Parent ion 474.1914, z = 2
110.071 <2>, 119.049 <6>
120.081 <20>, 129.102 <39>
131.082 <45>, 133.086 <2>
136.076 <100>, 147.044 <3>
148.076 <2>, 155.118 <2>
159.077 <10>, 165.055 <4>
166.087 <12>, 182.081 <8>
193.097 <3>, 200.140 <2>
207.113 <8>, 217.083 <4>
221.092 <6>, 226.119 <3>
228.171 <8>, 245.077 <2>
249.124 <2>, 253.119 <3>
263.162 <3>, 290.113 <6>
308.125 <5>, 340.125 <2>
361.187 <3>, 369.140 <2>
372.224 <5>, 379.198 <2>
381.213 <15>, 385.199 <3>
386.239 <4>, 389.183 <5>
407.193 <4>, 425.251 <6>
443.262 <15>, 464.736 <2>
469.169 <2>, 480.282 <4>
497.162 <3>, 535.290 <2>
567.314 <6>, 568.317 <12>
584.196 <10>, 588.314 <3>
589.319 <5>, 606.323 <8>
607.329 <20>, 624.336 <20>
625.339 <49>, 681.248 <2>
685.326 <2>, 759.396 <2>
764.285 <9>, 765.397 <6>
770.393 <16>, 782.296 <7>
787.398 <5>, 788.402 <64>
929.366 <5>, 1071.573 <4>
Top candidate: DEDHSPTF
Match confidence: 90%
Elemental formula: C40H54N10O17 | Intensity explained: 12% | Source protein: Ankyrin repeat domain-containing protein 12 (ANKRD12, Q6UB98) | Precursor neutral mass: 946.368 Da | Order not fixed by the main ion series: D1-E2, D3-H4
Ions assigned: y1 (166.087); b2 (245.077); b4 (497.162); b5 (584.196); b6 (681.248); b7 (782.296); y1-H2O (148.076); y2-H2O (249.124); b7-H2O (764.285); a2 (217.083); a4 (469.169); imm. H (110.071); imm. F (120.081)
Another precursor seems to contribute: SAYGSVKAY/2 at m/z 473.24, with b2 (159.077); y1 (182.081); y2 (253.119); y3 (381.213); y4 (480.282); y5 (567.314); y6 (624.336); y7 (787.398)

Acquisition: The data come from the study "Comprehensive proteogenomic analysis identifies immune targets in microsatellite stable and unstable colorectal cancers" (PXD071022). The sample analysed here came from Homo sapiens. The sample: material: primary tumor tissue (large intestine); clinical group: colorectal adenocarcinoma; extract: HLA class I peptides (W6/32 immunoprecipitation). The peptides were analyzed without enzymatic digestion. Instrument of acquisition: Orbitrap Ascend.